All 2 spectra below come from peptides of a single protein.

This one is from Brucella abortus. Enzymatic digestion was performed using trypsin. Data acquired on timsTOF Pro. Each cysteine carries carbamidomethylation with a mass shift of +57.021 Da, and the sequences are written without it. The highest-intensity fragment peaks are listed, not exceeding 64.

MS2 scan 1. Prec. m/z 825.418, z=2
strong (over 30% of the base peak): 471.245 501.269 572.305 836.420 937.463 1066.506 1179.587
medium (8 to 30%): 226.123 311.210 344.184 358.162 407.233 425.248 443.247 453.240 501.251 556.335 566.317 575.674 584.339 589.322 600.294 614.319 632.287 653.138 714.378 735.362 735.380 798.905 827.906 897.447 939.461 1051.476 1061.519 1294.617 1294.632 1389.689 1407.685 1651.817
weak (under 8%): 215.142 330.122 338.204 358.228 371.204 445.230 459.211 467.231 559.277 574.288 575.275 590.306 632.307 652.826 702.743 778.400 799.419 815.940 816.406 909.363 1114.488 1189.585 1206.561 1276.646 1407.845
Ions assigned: a2+ = 215.14 | b3-H2O+ = 338.20 | int. LET = 344.18 | int. DLE = 358.16 | a4+ = 443.25 | int. LETT = 445.23 | b4-H2O+ = 453.24 | int. DLET = 459.21 | b4+ = 471.25 | y5+ = 501.27 | a5+ = 556.34 | b5-H2O+ = 566.32 | y6+ = 572.31 | b5+ = 584.34 | y11++ = 590.31 | y7+ = 735.36 | precursor-H2O++ = 816.41 | y8+ = 836.42 | b8-H2O+ = 897.45 | y9+ = 937.46 | y10+ = 1066.51 | y11+ = 1179.59 | y12+ = 1294.62 | y13-H2O+ = 1389.69 | y13+ = 1407.69
Shortlist:
#1 EIIDLETTYAGPEAK (0.99)

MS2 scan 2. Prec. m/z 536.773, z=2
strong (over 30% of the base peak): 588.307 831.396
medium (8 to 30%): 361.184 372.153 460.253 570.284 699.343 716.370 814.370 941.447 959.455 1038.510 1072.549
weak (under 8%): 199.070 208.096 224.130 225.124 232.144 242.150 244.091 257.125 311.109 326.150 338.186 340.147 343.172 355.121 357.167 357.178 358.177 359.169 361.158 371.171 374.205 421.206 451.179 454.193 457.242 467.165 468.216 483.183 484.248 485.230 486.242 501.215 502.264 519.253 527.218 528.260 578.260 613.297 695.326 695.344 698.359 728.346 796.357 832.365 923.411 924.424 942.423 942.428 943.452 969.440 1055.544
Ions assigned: b2-NH3+ = 225.12 | y2+ = 232.14 | b2+ = 242.15 | int. QQ = 257.13 | b3-NH3+ = 340.15 | y3-H2O+ = 343.17 | b3+ = 357.18 | y3+ = 361.18 | int. QDQ = 372.15 | a4+ = 457.24 | y4+ = 460.25 | b4-NH3+ = 468.22 | b4+ = 485.23 | precursor-NH3++ = 528.26 | y5+ = 588.31 | b5+ = 613.30 | b6-NH3+ = 695.34 | y6-H2O+ = 698.36 | y6-NH3+ = 699.34 | y6+ = 716.37 | y7-NH3+ = 814.37 | y7+ = 831.40 | y8-H2O+ = 941.45 | y8-NH3+ = 942.43 | y8+ = 959.46
Shortlist:
#1 LQDQQVEGR (0.99)

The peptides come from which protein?
RNA polymerase sigma factor RpoD (rpoD, Q57C32).

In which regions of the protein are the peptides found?
EIIDLETTYAGPEAK (188-202), LQDQQVEGR (281-289).

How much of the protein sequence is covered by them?
24 of 672 residues (4%).